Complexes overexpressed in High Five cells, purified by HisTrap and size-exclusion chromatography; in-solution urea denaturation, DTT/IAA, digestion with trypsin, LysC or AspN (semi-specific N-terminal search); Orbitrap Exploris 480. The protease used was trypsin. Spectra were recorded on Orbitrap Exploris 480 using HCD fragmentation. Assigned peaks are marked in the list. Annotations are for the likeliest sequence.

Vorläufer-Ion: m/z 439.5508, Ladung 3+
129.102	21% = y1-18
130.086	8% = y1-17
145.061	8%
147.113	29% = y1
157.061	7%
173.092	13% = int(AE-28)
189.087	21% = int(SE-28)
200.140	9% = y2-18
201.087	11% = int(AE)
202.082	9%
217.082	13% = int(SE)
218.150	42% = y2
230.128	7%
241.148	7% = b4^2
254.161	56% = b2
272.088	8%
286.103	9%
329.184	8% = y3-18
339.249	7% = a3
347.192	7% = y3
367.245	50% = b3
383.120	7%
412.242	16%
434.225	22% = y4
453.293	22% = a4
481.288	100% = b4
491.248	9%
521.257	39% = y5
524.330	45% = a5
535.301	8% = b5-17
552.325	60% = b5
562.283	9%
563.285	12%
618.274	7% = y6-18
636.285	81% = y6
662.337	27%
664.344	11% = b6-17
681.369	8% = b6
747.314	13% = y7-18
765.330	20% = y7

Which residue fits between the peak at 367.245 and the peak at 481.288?
The observed gap, 114.043, agrees with the residue mass of asparagine (N), 114.043.

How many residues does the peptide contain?
12 residues.

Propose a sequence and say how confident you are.
1. RPLNAEDSSEAK	0.99

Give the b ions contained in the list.
b2, b3, b4, b5 and b6.

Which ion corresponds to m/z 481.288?
Ion b4 is the peak at m/z 481.288: the first 4 residues (RPLN), charge 1+.

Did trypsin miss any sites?
There are none.

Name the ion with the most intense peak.
The annotation at m/z 481.288 is b4, which stands for the first 4 residues (RPLN), charge 1+.